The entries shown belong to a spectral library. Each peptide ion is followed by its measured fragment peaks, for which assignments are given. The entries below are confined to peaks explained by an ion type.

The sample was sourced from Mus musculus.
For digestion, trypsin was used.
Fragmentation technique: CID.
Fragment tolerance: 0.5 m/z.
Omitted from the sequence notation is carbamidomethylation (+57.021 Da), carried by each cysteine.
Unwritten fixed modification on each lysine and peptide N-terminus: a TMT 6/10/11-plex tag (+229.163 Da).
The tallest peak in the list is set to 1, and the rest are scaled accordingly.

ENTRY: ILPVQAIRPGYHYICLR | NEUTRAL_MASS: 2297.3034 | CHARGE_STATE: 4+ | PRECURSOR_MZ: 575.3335
  Ion m/z    Height       Ion
-----------------------------
   922.01      0.02     y15^2
   824.13      0.55     y13^2
   815.53      0.15  y13-17^2
   788.11      0.36     b12^2
   760.09      0.48     y12^2
   725.20      0.16   y5 iso1
   724.24      0.43        y5
   719.60      1.00     b11^2
   653.33      0.05   b4 iso1
   652.33      0.16        b4
   638.02      0.04     b10^2
   589.91      0.03      y9^2
   580.11      0.09     b13^3
   562.25      0.07   y4 iso1
   561.16      0.36        y4
   549.78      0.13     y13^3
   525.78      0.55     b12^3
   457.21      0.07   b2 iso1
   456.21      0.34        b2
   449.25      0.02   y3 iso1
   448.21      0.14        y3
   431.40      0.09      y6^2
   343.22      0.04        b1
   277.25      0.09      b3^2
Confidence in the match: 99%

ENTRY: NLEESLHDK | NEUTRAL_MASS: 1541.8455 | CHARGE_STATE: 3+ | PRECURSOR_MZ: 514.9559
  Ion m/z    Height       Ion
-----------------------------
   916.22      0.15   b6 iso1
   915.19      0.48        b6
   803.27      0.05   b5 iso1
   802.23      0.27        b5
   785.13      0.04 b5-18 iso1
   784.16      0.12     b5-18
   716.22      0.04   b4 iso1
   715.17      0.26        b4
   629.19      0.05   y3 iso1
   628.18      0.41        y3
   586.33      0.27        b3
   584.23      0.26      b8^2
   526.65      0.17      b7^2
   508.93      0.54 precursor-18^3
   492.16      0.13   y2 iso1
   491.22      0.81        y2
   479.36      0.48      y6^2
   473.08      0.03     y2-18
   470.29      0.10   y6-18^2
   457.23      0.03        b2
   414.82      0.34      y5^2
   377.26      0.05   y1 iso1
   376.23      0.43        y1
   371.22      0.09      y4^2
   314.69      1.00      y3^2
Confidence in the match: 99%

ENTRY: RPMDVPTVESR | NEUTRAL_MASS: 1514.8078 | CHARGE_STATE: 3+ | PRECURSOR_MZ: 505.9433
  Ion m/z    Height       Ion
-----------------------------
   788.13      0.05   y7 iso1
   787.12      0.19        y7
   689.19      0.03   y6 iso1
   688.16      0.17        y6
   627.78      1.00      b9^2
   563.11      0.09      b8^2
   513.91      0.13      b7^2
   499.84      0.24 precursor-18^3
   490.11      0.08        y4
   414.84      0.15      b5^2
   365.28      0.70      b4^2
   344.62      0.08      y6^2
   262.08      0.35        y2
Confidence in the match: 99%

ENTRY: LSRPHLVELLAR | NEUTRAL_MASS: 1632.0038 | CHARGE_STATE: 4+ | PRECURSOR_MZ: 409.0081
  Ion m/z    Height       Ion
-----------------------------
   637.96      0.71      b9^2
   601.32      0.45        y5
   584.22      0.02 y5-18 iso1
   583.25      0.04     y5-18
   581.45      1.00      b8^2
   516.89      0.33      b7^2
   473.23      0.05   y4 iso1
   472.25      0.28        y4
   467.40      0.78      b6^2
   425.71      0.25      b9^3
   404.57      0.24 precursor-18^4
   387.99      0.97      b8^3
   360.27      0.07   y3 iso1
   359.24      0.48        y3
   350.91      0.05      y6^2
   345.00      0.50      b7^3
   246.19      0.34        y2
   236.76      0.07      y4^2
   229.18      0.03     y2-17
   180.19      0.05      y3^2
   175.18      0.04        y1
Confidence in the match: 99%

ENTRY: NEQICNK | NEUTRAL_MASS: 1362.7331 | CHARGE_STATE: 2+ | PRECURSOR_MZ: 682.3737
  Ion m/z    Height       Ion
-----------------------------
  1020.36      0.16        y6
  1002.25      0.03     y6-18
   989.16      0.06   b6 iso1
   988.24      0.10        b6
   892.40      0.04   y5 iso1
   891.25      0.32        y5
   874.97      0.02   b5 iso1
   874.14      0.14        b5
   764.22      0.03   y4 iso1
   763.16      0.20        y4
   714.29      0.19        b4
   673.69      1.00 precursor-18^2
   651.06      0.05   y3 iso1
   650.12      0.31        y3
   602.05      0.02   b3 iso1
   601.16      0.25        b3
   573.01      0.02        a3
   491.09      0.01   y2 iso1
   490.19      0.10        y2
   473.97      0.02   b2 iso1
   473.14      0.29        b2
   445.12      0.06        a2
   376.12      0.09        y1
   344.16      0.11        b1
   316.17      0.03        a1
Confidence in the match: 99%

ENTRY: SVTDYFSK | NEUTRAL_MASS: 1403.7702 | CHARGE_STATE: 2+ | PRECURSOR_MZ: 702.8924
  Ion m/z    Height       Ion
-----------------------------
  1088.38      0.11        y7
  1029.32      0.06        b7
   990.05      0.04   y6 iso1
   989.14      0.21        y6
   942.29      0.12        b6
   888.16      0.11        y5
   795.15      0.12        b5
   774.21      0.14   y4 iso1
   773.17      0.97        y4
   693.77      0.51 precursor-18^2
   632.93      0.12   b4 iso1
   632.08      1.00        b4
   614.06      0.04     b4-18
   610.13      0.17        y3
   517.12      0.06        b3
   463.18      0.20        y2
   416.21      0.10        b2
   376.15      0.09        y1
   317.17      0.12        b1
Confidence in the match: 99%